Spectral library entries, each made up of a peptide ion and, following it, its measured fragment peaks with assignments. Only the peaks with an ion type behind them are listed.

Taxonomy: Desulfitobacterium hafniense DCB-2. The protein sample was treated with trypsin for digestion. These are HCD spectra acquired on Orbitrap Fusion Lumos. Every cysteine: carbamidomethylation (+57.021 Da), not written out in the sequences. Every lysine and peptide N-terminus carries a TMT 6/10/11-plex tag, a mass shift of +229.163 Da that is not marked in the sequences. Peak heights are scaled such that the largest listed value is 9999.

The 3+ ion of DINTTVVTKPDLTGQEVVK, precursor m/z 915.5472
-----
peak(213.0884, 563) = internal PD
peak(230.1718, 9999) = tag ion
peak(345.2000, 6196) = b1
peak(376.2788, 4179) = y1
peak(430.2898, 1598) = a2
peak(458.2850, 1671) = b2
peak(459.3169, 444) = internal TK
peak(475.3482, 2607) = y2
peak(544.3337, 465) = a3
peak(572.3289, 2612) = b3
peak(574.4172, 1913) = y3
peak(645.3823, 861) = a4
peak(655.3660, 458) = b4-H2O
peak(671.3989, 526) = internal TKPD
peak(673.3772, 1874) = b4
peak(703.4608, 1289) = y4
peak(715.9403, 1810) = b9^2
peak(746.4307, 615) = a5
peak(756.4145, 1366) = b5-H2O
peak(774.4252, 3481) = b5
peak(821.9807, 3195) = b11^2
peak(831.5197, 548) = y5
peak(845.4998, 796) = a6
peak(855.4836, 1297) = b6-H2O
peak(873.4947, 3195) = b6
peak(888.5419, 2103) = y6
peak(909.8744, 433) = p-NH3^3
peak(972.5632, 2710) = b7
peak(989.5905, 1492) = y7
peak(1021.5882, 547) = b15^2
peak(1055.6019, 758) = b8-H2O
peak(1073.6139, 1297) = b8
peak(1086.1093, 759) = b16^2
peak(1102.6750, 2337) = y8
peak(1217.7025, 440) = y9
peak(1314.7555, 3755) = y10
-----
Certainty: 0.99

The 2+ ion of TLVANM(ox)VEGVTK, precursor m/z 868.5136
-----
peak(230.1719, 8861) = tag ion
peak(303.2255, 1963) = a1
peak(331.2208, 6703) = b1
peak(376.2791, 4433) = y1
peak(416.3109, 2333) = a2
peak(426.2953, 874) = b2-H2O
peak(444.3061, 9506) = b2
peak(477.3277, 4926) = y2
peak(515.3803, 2484) = a3
peak(543.3754, 8261) = b3
peak(576.3972, 1029) = y3
peak(614.4129, 4731) = b4
peak(633.4189, 5122) = y4
peak(700.4619, 2051) = a5
peak(728.4567, 4716) = b5
peak(744.4527, 720) = y5-H2O
peak(762.4626, 3215) = y5
peak(811.4943, 2717) = b6-CH4SO
peak(836.5134, 9999) = p-CH4SO^2
peak(859.5140, 552) = p-H2O^2
peak(861.5319, 2147) = y6
peak(875.4937, 738) = b6
peak(910.5638, 1351) = b7-CH4SO
peak(944.5691, 2419) = y7-CH4SO
peak(974.5580, 377) = b7
peak(1039.6072, 1857) = b8-CH4SO
peak(1058.6130, 2673) = y8-CH4SO
peak(1096.6296, 1782) = b9-CH4SO
peak(1129.6504, 4160) = y9-CH4SO
peak(1195.6985, 1222) = b10-CH4SO
peak(1228.7190, 1832) = y10-CH4SO
peak(1296.7472, 414) = b11-CH4SO
peak(1341.8043, 915) = y11-CH4SO
-----
Certainty: 0.99